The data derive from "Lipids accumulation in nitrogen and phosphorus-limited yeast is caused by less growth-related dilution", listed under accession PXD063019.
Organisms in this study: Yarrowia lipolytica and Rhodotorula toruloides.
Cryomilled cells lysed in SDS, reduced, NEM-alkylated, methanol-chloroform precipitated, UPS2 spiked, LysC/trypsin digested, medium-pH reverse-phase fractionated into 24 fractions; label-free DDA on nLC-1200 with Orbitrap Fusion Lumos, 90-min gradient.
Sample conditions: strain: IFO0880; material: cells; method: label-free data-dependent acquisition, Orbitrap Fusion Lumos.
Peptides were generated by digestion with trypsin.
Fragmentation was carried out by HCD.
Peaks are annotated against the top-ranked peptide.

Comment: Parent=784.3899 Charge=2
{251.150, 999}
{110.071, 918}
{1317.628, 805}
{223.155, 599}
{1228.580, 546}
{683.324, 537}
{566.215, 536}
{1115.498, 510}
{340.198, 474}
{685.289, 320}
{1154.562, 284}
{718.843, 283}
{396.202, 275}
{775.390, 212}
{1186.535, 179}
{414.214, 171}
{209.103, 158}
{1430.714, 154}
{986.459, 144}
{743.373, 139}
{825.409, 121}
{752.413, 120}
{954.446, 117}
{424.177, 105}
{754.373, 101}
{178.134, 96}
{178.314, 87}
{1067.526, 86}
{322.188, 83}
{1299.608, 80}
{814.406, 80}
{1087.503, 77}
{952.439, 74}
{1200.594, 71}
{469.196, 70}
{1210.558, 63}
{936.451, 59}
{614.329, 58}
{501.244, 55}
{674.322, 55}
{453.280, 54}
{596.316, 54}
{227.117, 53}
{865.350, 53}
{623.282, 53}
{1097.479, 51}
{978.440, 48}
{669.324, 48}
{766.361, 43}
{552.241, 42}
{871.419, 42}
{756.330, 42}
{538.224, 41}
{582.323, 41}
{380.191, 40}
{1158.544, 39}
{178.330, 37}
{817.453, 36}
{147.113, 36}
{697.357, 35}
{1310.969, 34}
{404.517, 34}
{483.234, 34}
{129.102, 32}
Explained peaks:
ion	m/z
y3	340.198
y4	453.280
y5	582.323
y6	697.357
y7	754.373
y8	825.409
y9	954.446
y10	1067.526
y11	1154.562
y12	1317.628
y13	1430.714
b2	251.150
b3	414.214
b4	501.244
b5	614.329
b6	743.373
b7	814.406
b8	871.419
b9	986.459
b10	1115.498
b11	1228.580
b12^2	683.324
b13^2	718.843
y3-H2O	322.188
y9-H2O	936.451
y12-H2O	1299.608
b3-H2O	396.202
b4-H2O	483.234
b5-H2O	596.316
b10-H2O	1097.479
b11-H2O	1210.558
b12-H2O^2	674.322
a2	223.155
a10	1087.503
a11	1200.594
prec-H2O^2	775.390
HA internal	209.103
EIH internal	380.191
imm(H)	110.071
Rank 1: HLYSLEAGDEIHAL
Posterior probability: 99%
Competing matches: none found
PTMs: none; Error: -1.6 ppm; Bond coverage: 13 of 13; Observed mass: 1566.765 Da; Termini: one end was not made by the enzyme